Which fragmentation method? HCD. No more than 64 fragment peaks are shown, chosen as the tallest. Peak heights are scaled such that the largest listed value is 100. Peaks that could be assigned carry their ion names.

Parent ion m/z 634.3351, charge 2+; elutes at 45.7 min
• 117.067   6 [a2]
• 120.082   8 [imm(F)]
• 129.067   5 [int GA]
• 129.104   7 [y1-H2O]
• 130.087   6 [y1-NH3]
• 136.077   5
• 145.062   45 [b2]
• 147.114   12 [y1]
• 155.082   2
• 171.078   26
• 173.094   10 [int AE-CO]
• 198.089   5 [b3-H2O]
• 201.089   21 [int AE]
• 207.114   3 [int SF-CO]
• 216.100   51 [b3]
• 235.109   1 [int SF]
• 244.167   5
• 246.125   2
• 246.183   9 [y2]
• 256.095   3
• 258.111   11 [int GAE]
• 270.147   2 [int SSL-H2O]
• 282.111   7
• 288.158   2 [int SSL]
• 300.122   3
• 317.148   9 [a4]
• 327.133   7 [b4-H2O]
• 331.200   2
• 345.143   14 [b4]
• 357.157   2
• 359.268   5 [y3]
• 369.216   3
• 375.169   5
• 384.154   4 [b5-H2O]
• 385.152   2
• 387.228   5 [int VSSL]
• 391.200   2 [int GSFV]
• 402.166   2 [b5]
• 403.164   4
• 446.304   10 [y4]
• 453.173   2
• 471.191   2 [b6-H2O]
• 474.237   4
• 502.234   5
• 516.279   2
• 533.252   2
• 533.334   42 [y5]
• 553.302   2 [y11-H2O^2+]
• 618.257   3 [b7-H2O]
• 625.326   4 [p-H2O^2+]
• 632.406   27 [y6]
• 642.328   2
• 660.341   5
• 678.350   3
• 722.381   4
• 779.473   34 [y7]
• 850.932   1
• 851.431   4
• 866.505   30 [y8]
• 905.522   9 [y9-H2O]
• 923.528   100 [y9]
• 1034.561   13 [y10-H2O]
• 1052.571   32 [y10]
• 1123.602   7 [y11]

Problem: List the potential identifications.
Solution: SGAEGSFVSSLVK, high

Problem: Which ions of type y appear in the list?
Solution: y1, y2, y3, y4, y5, y6, y7, y8, y9, y10 and y11.